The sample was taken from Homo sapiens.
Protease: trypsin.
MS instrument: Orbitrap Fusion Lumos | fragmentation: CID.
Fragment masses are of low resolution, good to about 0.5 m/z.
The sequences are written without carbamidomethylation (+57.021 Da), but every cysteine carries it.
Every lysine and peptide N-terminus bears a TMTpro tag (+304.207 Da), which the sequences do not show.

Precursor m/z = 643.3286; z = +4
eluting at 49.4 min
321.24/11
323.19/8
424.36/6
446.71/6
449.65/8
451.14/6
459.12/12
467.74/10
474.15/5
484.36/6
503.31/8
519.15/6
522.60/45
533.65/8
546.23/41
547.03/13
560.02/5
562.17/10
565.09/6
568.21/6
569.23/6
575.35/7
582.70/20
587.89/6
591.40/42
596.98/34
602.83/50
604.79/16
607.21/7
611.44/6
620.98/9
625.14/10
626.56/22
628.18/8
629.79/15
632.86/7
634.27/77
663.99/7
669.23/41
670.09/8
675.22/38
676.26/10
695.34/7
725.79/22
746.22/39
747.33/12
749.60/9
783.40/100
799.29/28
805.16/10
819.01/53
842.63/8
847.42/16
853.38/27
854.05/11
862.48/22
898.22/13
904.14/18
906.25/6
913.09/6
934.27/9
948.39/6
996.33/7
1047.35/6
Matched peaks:
y3 +FHR	459.12
y4 +S	546.23
y5 +E	675.22
y6 +A	746.22
y7 +T	847.42
y8 +S	934.27
y8(2+)	467.74
y9(2+) +A	503.31
y13(2+)	695.34
b7(2+)	591.40
b9(2+) +VG	669.23
b10(2+) +L	725.79
b11(2+) +D	783.40
b11(3+)	522.60
b12(2+) +A	819.01
b13(2+) +S	862.48
b14(2+) +T	913.09
b15(2+) +A	948.39
b13-H2O(2+)	853.38
y5 isotope	676.26
y6 isotope	747.33
Candidate: HRELPEDVGLDASTAESFHR 99%
PTMs: only the fixed ones
Theoretical neutral mass: 2569.2846 Da
Share of listed intensity explained: 51%
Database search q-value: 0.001
From protein: Spectrin beta chain, erythrocytic (SPTB, P11277)
Residues: 1817-1836
Organism: Homo sapiens
Order taken from the database: H1-D7, V8-G9, F18-R20